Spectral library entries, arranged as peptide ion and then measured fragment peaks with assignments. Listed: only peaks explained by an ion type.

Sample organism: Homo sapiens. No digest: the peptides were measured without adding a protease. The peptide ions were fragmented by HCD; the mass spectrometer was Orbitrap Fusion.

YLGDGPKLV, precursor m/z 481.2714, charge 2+
* 84.081:49 "imm. K-NH3"
* 86.096:263 "imm. L/I"
* 118.086:69 "y1"
* 127.087:47 "int. GP-CO"
* 136.076:999 "imm. Y"
* 155.081:58 "int. GP"
* 226.155:191 "int. PK"
* 231.170:33 "y2"
* 249.160:563 "a2"
* 277.155:221 "b2"
* 283.177:92 "int. GPK"
* 327.130:22 "int. GDGP"
* 334.176:19 "b3"
* 339.239:19 "int. PKL"
* 396.261:90 "int. GPKL"
* 422.732:39 "b8^2"
* 449.203:27 "b4"
* 456.318:35 "y4"
* 472.266:36 "prec-H2O^2"
* 513.340:104 "y5"
* 628.367:32 "y6"
* 667.377:29 "y7-H2O"
* 685.388:607 "y7"
* 731.372:48 "b7"
* 798.471:95 "y8"
* 844.455:71 "b8"
Conf.: 0.99

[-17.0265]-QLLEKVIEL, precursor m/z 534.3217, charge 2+
* 84.044:105 "a1"
* 84.081:127 "imm. K-NH3"
* 86.096:999 "imm. L/I"
* 102.055:149 "imm. E"
* 132.102:559 "y1"
* 197.129:198 "a2"
* 225.124:52 "b2"
* 240.135:104 "int. EK-H2O"
* 243.134:559 "y2-H2O"
* 258.145:43 "int. EK"
* 261.145:190 "y2"
* 310.213:39 "a3"
* 338.208:140 "b3"
* 339.206:26 "int. EKV-H2O"
* 341.255:34 "int. KVI"
* 357.214:47 "int. EKV"
* 374.229:41 "y3"
* 404.253:34 "b7^2"
* 422.263:47 "y7^2"
* 467.251:93 "b4"
* 468.774:84 "b8^2"
* 470.298:132 "int. LEKV"
* 583.383:47 "y5-H2O"
* 595.344:45 "b5"
* 601.393:128 "y5"
* 666.419:31 "a6"
* 676.403:105 "b6-H2O"
* 694.414:337 "b6"
* 712.424:50 "y6-H2O"
* 730.434:109 "y6"
* 779.503:38 "a7"
* 807.497:518 "b7"
* 936.540:518 "b8"
Conf.: 0.99